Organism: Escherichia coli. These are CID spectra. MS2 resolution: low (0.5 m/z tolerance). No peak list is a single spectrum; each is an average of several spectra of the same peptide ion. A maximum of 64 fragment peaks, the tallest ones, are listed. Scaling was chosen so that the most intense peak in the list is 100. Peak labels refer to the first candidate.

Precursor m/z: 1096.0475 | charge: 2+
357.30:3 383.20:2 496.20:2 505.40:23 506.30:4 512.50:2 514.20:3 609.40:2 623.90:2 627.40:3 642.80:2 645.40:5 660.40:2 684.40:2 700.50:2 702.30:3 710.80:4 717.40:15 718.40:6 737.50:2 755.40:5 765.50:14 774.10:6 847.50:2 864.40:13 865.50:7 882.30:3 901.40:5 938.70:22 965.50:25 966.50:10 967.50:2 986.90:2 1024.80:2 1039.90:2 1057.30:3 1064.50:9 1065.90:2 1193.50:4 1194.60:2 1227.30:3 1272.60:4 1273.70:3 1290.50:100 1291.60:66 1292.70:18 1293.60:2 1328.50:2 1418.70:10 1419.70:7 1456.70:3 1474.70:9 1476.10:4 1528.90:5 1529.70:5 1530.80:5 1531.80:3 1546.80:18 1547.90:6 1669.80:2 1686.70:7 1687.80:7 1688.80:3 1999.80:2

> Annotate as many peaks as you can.
505.40 y4
717.40 y6 +PD
864.40 y7 +F
965.50 y8 +T
1064.50 y9 +V
1193.50 y10 +E
1290.50 y11 +P
1418.70 y12 +K
1546.80 y13 +Q
774.10 y13^2
938.70 y16^2 +LTD
645.40 b6
901.40 b8 +QK
1474.70 b13
1686.70 b15 +PD
847.50 y7-NH3
1272.60 y11-H2O
1528.90 y13-H2O
1529.70 y13-NH3
627.40 b6-H2O
755.40 b7-H2O
1456.70 b13-H2O
1669.80 b15-NH3
506.30 y4 iso1
718.40 y6 iso1
865.50 y7 iso1
966.50 y8 iso1
1194.60 y10 iso1
1291.60 y11 iso1
1419.70 y12 iso1
1530.80 y13-NH3 iso1
1547.90 y13 iso1
1687.80 b15 iso1

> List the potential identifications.
ISDLTDQKPEVTFPDTQTR 0.99

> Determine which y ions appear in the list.
y4, y6, y7, y8, y9, y10, y11, y12, y13 and y16.